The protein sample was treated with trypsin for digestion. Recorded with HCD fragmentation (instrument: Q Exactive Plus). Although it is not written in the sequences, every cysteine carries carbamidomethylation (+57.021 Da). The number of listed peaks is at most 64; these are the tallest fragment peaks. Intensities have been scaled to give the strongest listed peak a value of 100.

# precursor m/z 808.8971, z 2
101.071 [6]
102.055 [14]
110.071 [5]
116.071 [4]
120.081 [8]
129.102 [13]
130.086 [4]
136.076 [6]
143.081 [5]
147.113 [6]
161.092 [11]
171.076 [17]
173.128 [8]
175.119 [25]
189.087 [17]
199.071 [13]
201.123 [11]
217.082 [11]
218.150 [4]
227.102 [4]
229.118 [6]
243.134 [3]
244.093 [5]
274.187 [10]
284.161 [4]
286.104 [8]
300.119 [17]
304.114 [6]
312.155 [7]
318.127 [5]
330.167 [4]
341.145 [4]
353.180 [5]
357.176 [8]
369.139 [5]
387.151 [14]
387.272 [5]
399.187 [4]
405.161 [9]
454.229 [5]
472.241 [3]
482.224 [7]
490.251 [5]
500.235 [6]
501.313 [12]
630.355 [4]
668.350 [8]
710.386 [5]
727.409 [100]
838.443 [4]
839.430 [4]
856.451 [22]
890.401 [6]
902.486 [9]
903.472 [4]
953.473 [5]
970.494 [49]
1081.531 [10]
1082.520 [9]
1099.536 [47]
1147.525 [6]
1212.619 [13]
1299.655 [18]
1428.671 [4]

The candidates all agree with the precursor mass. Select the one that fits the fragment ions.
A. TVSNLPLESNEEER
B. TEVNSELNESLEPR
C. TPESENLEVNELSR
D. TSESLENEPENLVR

D
Per candidate, the matched b and y ions number 2 for A, 2 for B, 1 for C and 14 for D.

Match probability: 0.99
Fragment matches: 102.055 = imm(E), 161.092 = a2, 171.076 = b2-H2O, 173.128 = int(SL-CO), 175.119 = y1, 189.087 = b2, 199.071 = int(SE-H2O), 201.123 = int(SL), 217.082 = int(SE), 227.102 = int(EP), 243.134 = int(LE), 244.093 = int(EN), 274.187 = y2, 286.104 = int(SES-H2O), 300.119 = b3-H2O, 304.114 = int(SES), 312.155 = int(ESL-H2O), 318.127 = b3, 330.167 = int(ESL), 341.145 = int(NEP), 357.176 = int(LEN), 387.151 = b4-H2O, 387.272 = y3, 405.161 = b4, 454.229 = int(PENL), 500.235 = b5-H2O, 501.313 = y4, 630.355 = y5, 710.386 = y6-NH3, 727.409 = y6, 838.443 = y7-H2O, 839.430 = y7-NH3, 856.451 = y7, 953.473 = y8-NH3, 970.494 = y8, 1081.531 = y9-H2O, 1099.536 = y9, 1212.619 = y10, 1299.655 = y11